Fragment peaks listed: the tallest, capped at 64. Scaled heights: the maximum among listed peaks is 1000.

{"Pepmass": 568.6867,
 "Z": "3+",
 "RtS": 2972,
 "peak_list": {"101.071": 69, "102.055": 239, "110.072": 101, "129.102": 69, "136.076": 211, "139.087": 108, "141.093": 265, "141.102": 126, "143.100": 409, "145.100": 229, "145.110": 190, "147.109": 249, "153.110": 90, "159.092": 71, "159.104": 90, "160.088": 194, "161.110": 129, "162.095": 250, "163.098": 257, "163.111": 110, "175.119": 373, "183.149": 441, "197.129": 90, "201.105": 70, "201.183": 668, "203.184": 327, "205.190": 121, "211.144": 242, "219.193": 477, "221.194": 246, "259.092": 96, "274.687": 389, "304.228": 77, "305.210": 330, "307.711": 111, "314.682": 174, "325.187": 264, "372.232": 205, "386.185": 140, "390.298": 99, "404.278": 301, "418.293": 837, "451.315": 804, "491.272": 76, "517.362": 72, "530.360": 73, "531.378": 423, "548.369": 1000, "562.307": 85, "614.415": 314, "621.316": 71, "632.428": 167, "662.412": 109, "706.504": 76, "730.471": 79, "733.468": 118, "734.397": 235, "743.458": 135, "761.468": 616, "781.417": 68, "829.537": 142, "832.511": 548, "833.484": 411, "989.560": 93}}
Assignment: (itraq8)-LLTEAPLNPK(itraq8)
Reliability: 99%
Modified residues: an iTRAQ 8-plex tag on the N-terminus and an iTRAQ 8-plex tag on K10; Formula: C64[13C]14H134N18[15N]2O21; Monoisotopic mass: 1703.0443 Da; Precursor error: -3.5 ppm; Share of listed intensity explained: 42%; Cleavages seen: 8 of 9; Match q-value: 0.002; Stretches of unproven order: P6-L7
Annotated peaks:
- 102.055: immonium E
- 274.687: y(2)²⁺
- 305.210: tag ion
- 325.187: PLN internal
- 390.298: a(1)
- 418.293: b(1)
- 451.315: y(1)
- 530.360: y(2)-H2O
- 531.378: b(2)
- 548.369: y(2)
- 614.415: b(3)-H2O
- 632.428: b(3)
- 662.412: y(3)
- 733.468: a(4)
- 743.458: b(4)-H2O
- 761.468: b(4)
- 832.511: b(5)

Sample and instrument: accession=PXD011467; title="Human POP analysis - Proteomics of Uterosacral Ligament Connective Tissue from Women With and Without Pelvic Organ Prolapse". Sample source (organism): Homo sapiens. Conditions of this sample: material: uterosacral ligament connective tissue. Proteolysis: trypsin. Acquisition instrument: Q Exactive.